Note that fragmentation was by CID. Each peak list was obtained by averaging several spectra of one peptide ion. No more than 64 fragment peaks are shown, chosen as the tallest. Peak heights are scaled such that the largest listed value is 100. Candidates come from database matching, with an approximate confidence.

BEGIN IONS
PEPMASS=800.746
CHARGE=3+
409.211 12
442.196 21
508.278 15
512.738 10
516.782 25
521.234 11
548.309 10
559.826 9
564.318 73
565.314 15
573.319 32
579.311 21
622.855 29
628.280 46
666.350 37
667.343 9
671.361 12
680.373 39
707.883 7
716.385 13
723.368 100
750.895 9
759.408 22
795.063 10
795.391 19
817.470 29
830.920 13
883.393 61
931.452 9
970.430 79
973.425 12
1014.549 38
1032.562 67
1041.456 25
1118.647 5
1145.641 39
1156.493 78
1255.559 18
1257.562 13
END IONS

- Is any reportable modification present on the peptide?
  Yes, modified as follows: carbamidomethylation on C16.

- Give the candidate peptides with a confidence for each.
  TYLKPTIGGTIVDASC(cam)GSGLFSR
ID confidence: 0.99
Next best: n/a

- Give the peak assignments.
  [(409.21, "y3"), (442.20, "y8^2"), (508.28, "b10-NH3^2"), (516.78, "b10^2"), (521.23, "y10^2"), (564.32, "b11-H2O^2"), (573.32, "b11^2"), (579.31, "y5"), (622.86, "b12^2"), (628.28, "y12^2"), (666.35, "y6"), (667.34, "y6 isotope"), (671.36, "b13-H2O^2"), (680.37, "b13^2"), (723.37, "y7"), (750.90, "b15-NH3^2"), (759.41, "b15^2"), (795.06, "precursor-NH3^3"), (795.39, "precursor-NH3^3 isotope"), (817.47, "b7"), (830.92, "b16-NH3^2"), (883.39, "y8"), (931.45, "b19-NH3^2"), (970.43, "y9"), (1014.55, "b10-H2O"), (1032.56, "b10"), (1041.46, "y10"), (1145.64, "b11"), (1156.49, "y11"), (1255.56, "y12")]

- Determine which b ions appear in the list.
  b7, b10, b11, b12, b13 and b15.